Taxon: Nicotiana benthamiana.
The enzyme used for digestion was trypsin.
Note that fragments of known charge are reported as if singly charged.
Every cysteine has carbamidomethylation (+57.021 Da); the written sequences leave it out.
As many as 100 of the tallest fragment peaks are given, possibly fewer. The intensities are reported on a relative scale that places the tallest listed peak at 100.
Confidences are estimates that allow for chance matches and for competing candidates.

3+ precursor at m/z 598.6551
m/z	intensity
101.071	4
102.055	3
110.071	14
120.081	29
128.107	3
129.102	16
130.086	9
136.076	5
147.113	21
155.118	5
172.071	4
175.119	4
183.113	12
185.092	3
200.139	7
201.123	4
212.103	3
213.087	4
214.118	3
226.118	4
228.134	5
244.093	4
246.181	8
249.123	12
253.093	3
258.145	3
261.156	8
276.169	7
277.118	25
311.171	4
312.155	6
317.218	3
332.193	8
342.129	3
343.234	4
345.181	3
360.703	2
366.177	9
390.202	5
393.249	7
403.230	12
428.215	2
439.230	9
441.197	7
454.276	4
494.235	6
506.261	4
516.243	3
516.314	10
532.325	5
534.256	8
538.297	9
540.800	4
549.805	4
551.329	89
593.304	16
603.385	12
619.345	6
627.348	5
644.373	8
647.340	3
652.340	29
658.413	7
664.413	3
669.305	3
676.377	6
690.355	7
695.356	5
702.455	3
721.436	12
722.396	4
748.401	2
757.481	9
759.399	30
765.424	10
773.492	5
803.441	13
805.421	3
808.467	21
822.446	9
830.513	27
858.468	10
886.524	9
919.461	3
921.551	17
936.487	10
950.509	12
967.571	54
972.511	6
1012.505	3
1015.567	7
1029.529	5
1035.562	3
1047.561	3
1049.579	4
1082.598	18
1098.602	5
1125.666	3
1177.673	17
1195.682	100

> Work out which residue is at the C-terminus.
It is lysine (K).

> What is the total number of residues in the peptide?
Length: 17 residues.

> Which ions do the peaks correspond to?
147.113	y1 +K
261.156	y2 +N
332.193	y3 +A
403.230	y4 +A
516.314	y5 +L
644.373	y6 +Q
759.399	y7 +D
858.468	y8 +V
972.511	y9 +N
1029.529	y10 +G
212.103	b2 +NP
311.171	b3 +V
439.230	b4 +Q
538.297	b5 +V
652.340	b6 +N
765.424	b7 +I
822.446	b8 +G
936.487	b9 +N
1035.562	b10 +V
129.102	y1-H2O
130.086	y1-NH3
627.348	y6-NH3
1012.505	y10-NH3
506.261	y10-H2O²⁺
748.401	b7-NH3
805.421	b8-NH3
919.461	b9-NH3
428.215	int. DQLA
101.071	Imm-Q

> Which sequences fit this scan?
NPVQVNIGNVDQLAANK (confident)

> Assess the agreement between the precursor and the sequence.
Calculation gives m/z 598.6550, hence an error of +0.2 ppm.

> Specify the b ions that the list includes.
b2, b3, b4, b5, b6, b7, b8, b9 and b10.